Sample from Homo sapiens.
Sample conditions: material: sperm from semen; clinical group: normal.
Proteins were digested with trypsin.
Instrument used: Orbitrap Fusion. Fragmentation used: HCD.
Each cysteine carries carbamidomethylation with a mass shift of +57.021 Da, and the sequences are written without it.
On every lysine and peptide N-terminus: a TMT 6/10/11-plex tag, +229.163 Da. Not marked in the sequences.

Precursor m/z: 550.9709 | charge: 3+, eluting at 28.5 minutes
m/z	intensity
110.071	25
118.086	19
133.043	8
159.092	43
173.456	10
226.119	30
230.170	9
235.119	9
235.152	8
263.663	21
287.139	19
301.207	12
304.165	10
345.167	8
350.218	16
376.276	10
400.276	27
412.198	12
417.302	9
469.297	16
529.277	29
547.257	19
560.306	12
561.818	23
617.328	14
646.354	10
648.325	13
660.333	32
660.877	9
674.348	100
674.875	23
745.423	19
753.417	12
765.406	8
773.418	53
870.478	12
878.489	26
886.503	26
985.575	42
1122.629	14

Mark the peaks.
- H immonium, 110.07
- y1, 118.09
- C(cam) immonium, 133.04
- W immonium, 159.09
- internal PQ, 226.12
- cleaved tag, 230.17
- internal HP, 235.12
- b1, 301.21
- y2, 304.17
- internal LVH, 350.22
- b2, 400.28
- internal PQW, 412.20
- y4, 529.28
- b3, 560.31
- b9^2, 561.82
- b4, 617.33
- a5, 646.35
- b5, 674.35
- a6, 745.42
- y6, 765.41
- b6, 773.42
- y7, 878.49
- b7, 886.50
- b8, 985.58
- b9, 1122.63

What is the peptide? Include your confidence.
AVCGGVLVHPQWV (confidence 99%)